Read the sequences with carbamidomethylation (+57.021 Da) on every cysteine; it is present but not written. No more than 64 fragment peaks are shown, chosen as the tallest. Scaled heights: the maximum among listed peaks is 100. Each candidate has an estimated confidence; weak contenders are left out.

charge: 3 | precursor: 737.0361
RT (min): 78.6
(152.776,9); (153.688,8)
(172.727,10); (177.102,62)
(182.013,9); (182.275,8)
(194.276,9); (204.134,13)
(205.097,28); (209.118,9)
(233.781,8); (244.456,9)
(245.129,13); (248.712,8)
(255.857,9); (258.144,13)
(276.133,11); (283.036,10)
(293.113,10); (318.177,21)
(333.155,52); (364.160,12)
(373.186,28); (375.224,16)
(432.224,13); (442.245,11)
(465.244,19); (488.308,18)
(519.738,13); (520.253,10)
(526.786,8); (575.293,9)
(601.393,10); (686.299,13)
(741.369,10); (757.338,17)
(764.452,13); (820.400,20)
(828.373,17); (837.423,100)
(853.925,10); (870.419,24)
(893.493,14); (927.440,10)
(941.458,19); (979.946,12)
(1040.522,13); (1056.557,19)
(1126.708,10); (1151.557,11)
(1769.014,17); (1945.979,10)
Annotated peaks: a2 = 177.102; y2 = 204.134; b2 = 205.097; y3 = 318.177; b3 = 333.155; int. PEH = 364.160; int. PFQ = 373.186; b4 = 432.224; y4 = 465.244; int. PFQF = 520.253; int. PEHHNA = 686.299; y7-NH3 = 820.400; y7 = 837.423; y15++ = 853.925
First choice: GFQVAPEHHNAAIPFQFNGK
Confidence in the match: 90%
Modified residues: none
Molecular formula: C102H145N29O27
Precursor mass error: +0.0 ppm
Intensity explained: 47%
Backbone bonds with an ion: 8 of 19
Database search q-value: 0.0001
Organism: Sparus aurata

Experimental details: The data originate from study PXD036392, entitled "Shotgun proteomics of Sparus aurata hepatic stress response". Sample origin: Sparus aurata. Sample conditions: material: liver; trial: overcrowding; time: 54 days. Enzyme used for proteolysis: trypsin. Spectra from Q Exactive.